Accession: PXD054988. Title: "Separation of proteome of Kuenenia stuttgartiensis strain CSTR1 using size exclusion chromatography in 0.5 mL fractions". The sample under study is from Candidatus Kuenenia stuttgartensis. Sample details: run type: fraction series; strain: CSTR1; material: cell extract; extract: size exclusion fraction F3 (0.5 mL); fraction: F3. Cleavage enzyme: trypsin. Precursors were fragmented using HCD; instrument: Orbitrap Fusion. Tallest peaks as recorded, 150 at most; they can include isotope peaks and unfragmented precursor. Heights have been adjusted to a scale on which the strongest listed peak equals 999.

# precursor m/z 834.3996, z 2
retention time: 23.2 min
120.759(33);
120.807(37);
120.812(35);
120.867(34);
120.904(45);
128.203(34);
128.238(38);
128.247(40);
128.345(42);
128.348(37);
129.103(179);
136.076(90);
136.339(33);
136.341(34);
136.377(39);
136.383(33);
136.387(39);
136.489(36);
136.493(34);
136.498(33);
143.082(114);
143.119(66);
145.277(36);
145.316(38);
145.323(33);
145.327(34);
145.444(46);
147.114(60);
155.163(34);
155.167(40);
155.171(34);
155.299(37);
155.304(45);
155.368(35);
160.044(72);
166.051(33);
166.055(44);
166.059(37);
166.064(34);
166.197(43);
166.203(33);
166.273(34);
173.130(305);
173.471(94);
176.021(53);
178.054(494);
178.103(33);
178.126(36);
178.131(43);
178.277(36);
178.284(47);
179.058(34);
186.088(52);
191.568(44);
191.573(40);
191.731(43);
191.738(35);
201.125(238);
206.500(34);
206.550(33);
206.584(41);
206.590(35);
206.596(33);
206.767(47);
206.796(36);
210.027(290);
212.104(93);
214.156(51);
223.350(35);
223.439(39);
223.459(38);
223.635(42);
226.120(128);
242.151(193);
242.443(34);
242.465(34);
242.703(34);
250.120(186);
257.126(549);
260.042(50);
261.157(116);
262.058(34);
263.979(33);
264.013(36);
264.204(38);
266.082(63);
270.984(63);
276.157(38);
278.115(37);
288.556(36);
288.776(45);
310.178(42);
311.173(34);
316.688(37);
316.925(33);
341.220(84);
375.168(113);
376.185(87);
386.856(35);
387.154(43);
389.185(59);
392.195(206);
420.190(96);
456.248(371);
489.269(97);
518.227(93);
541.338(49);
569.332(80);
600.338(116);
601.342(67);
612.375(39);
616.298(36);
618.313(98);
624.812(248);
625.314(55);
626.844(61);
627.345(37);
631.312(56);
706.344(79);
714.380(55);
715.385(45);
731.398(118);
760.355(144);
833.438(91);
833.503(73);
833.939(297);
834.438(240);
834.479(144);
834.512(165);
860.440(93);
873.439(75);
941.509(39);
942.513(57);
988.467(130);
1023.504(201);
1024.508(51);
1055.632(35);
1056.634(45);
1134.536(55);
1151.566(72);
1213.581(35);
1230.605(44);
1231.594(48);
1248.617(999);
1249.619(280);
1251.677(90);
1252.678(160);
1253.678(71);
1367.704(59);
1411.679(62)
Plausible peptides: {"AANYPQYELEIDNK": "confident"}
Elemental formula: C74H110N18O26
Theoretical neutral mass: 1666.7839 Da
Precursor error: +0.5 ppm
Species: Kuenenia stuttgartiensis
Peptide ends: one end was not made by the enzyme
Order not shown by the fragments: none
Peak identities:
y10 1248.617
b3 257.126
y10+i 1249.619
y10^2 624.812
a4 392.195
y8 1023.504
y1-H2O 129.103
internal PQYELE 760.355
y6 731.398
y2 261.157
b2 143.082
internal NYP 375.168
y5 618.313
y4 489.269
b4 420.190
internal PQYE 518.227
y7 860.440
Y immonium 136.076
y3 376.185
y11^2 706.344
y9 1151.566
y11 1411.679
y1 147.114
internal YPQ 389.185
internal PQYEL 631.312
y9-NH3 1134.536
y10^2+i 625.314
y8+i 1024.508
y10-NH3 1231.594
y10-H2O 1230.605
y10-NH3^2 616.298